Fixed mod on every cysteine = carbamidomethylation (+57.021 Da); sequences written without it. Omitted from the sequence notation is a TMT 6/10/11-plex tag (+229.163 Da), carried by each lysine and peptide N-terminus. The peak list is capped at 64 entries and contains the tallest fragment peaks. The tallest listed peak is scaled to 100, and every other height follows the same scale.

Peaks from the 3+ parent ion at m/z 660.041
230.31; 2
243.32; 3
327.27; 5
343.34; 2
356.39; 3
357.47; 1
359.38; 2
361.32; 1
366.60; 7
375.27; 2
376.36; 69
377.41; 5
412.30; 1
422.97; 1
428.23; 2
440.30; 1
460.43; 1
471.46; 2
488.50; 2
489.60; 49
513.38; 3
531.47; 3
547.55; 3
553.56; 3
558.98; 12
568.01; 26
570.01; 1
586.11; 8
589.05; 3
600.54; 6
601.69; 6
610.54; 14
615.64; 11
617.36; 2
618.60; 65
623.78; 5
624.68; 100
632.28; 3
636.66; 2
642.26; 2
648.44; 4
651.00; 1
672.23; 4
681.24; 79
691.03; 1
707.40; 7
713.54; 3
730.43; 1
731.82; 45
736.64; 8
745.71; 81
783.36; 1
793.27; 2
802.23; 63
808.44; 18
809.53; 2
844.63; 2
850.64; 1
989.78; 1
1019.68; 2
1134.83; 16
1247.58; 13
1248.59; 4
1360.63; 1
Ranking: {"LGFCTPNDIIELK": "99%"}
Modified residues: only the fixed ones
Chemical formula: C84[13C]8H150N18[15N]2O25S
Monoisotopic mass: 1977.1011 Da
Species: Saccharomyces cerevisiae
Ion assignments:
| m/z | ion |
|---|---|
| 366.60 | y4^2+ |
| 376.36 | y1 |
| 377.41 | y1 13C |
| 489.60 | y2 |
| 547.55 | b3 |
| 558.98 | b8-H2O^2+ |
| 568.01 | b8^2+ |
| 586.11 | y8^2+ |
| 600.54 | y3-H2O |
| 615.64 | b9-H2O^2+ |
| 618.60 | y3 |
| 624.68 | b9^2+ |
| 636.66 | y9^2+ |
| 672.23 | b10-H2O^2+ |
| 681.24 | b10^2+ |
| 713.54 | y4-H2O |
| 731.82 | y4 |
| 736.64 | b11-H2O^2+ |
| 745.71 | b11^2+ |
| 793.27 | b12-H2O^2+ |
| 802.23 | b12^2+ |
| 808.44 | b5 |
| 809.53 | b5 13C |
| 1019.68 | b7 |
| 1134.83 | b8 |
| 1247.58 | b9 |
| 1248.59 | b9 13C |

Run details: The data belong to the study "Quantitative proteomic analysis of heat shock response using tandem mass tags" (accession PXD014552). The material is from Saccharomyces cerevisiae. The sample: run type: fraction series; method: TMT 2-plex, multinotch SPS-MS3, Orbitrap Fusion; fraction: super-fraction 11. Fragment m/z values are accurate only to about 0.5.